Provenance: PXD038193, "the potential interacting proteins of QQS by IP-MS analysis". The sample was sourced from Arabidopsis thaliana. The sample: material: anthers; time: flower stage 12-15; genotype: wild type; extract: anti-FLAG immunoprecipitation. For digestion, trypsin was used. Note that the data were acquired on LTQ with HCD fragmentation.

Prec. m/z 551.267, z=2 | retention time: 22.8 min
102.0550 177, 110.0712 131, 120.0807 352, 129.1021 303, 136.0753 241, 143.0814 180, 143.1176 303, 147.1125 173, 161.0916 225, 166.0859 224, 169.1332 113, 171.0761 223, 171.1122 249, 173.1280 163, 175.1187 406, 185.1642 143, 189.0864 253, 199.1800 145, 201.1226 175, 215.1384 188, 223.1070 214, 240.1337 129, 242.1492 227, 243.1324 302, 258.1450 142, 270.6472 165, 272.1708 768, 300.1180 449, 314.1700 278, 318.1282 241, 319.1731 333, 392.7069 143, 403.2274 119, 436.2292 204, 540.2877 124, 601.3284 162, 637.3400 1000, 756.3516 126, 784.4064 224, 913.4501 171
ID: GIAAWESDPR (60%)
Assignments:
102.0550 177 <immonium E>, 110.0712 131 <n/a>, 120.0807 352 <n/a>, 129.1021 303 <n/a>, 136.0753 241 <n/a>, 143.0814 180 <n/a>, 143.1176 303 <a2>, 147.1125 173 <n/a>, 161.0916 225 <n/a>, 166.0859 224 <n/a>, 169.1332 113 <n/a>, 171.0761 223 <n/a>, 171.1122 249 <b2>, 173.1280 163 <n/a>, 175.1187 406 <y1>, 185.1642 143 <n/a>, 189.0864 253 <n/a>, 199.1800 145 <n/a>, 201.1226 175 <n/a>, 215.1384 188 <n/a>, 223.1070 214 <n/a>, 240.1337 129 <n/a>, 242.1492 227 <b3>, 243.1324 302 <n/a>, 258.1450 142 <n/a>, 270.6472 165 <n/a>, 272.1708 768 <y2>, 300.1180 449 <n/a>, 314.1700 278 <n/a>, 318.1282 241 <n/a>, 319.1731 333 <n/a>, 392.7069 143 <n/a>, 403.2274 119 <n/a>, 436.2292 204 <n/a>, 540.2877 124 <n/a>, 601.3284 162 <n/a>, 637.3400 1000 <n/a>, 756.3516 126 <n/a>, 784.4064 224 <n/a>, 913.4501 171 <n/a>